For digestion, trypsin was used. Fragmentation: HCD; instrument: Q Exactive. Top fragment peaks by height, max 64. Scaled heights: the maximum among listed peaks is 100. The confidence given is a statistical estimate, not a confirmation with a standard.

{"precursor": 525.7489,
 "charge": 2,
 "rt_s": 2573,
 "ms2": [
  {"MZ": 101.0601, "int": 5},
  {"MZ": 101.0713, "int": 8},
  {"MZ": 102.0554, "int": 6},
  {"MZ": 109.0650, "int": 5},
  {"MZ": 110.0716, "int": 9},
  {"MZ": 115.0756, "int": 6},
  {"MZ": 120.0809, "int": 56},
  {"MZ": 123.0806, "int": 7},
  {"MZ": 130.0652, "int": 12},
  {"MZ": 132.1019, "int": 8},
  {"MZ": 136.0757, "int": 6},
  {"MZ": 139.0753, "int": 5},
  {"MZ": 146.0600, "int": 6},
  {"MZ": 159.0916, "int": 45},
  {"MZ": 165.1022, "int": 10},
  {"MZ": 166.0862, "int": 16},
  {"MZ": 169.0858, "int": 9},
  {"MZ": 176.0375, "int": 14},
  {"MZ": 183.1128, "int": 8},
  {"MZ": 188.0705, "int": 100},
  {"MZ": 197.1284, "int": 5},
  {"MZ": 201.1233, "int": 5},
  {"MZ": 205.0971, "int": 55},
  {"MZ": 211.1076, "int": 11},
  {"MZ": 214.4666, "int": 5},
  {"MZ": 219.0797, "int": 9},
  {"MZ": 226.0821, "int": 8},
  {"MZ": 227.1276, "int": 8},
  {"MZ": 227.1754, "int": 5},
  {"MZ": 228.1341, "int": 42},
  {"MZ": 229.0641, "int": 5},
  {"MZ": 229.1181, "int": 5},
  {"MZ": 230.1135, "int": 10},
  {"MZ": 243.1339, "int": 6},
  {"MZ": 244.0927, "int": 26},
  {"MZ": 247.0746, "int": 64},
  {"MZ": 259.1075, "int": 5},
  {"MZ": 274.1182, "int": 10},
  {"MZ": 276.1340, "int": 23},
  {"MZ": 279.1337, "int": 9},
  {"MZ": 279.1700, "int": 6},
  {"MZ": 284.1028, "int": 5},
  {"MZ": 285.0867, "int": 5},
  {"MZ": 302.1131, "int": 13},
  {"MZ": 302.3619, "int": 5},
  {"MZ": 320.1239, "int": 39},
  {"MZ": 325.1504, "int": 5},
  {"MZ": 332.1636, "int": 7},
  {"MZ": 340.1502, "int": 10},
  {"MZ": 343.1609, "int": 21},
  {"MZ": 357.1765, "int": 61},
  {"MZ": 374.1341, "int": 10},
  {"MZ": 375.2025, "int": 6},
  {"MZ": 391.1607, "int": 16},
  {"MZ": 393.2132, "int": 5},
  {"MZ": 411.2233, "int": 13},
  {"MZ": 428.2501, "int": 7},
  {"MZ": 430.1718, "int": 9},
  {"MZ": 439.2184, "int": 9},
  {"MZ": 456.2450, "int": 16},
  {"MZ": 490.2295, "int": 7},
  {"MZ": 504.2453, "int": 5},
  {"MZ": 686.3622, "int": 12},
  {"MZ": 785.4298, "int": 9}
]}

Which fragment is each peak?
y1 +W: 205.10
y2 +D: 320.12
b2 +LN: 228.13
b3 +E: 357.18
b4 +V: 456.25
y2-H2O: 302.11
y3-H2O: 430.17
b2-NH3: 211.11
b3-NH3: 340.15
b4-NH3: 439.22
a4: 428.25
internal-NEV-H2O: 325.15
internal-NEV: 343.16
internal-VFQ: 375.20
internal-FQD: 391.16
internal-NEVF: 490.23
internal-EVFQ: 504.25
Imm-Q: 101.07
Imm-E: 102.06
Imm-F: 120.08
Imm-W: 159.09

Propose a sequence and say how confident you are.
  LNEVFQDW, probability 98%

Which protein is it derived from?
Lpg2527 family Dot/Icm T4SS effector (C3927_12730, A0AAN5PCW8), residues 403 to 410; number of other genes with the same peptide: 4.

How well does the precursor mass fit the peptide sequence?
The deviation from the calculated m/z of 525.7482 is +1.4 ppm.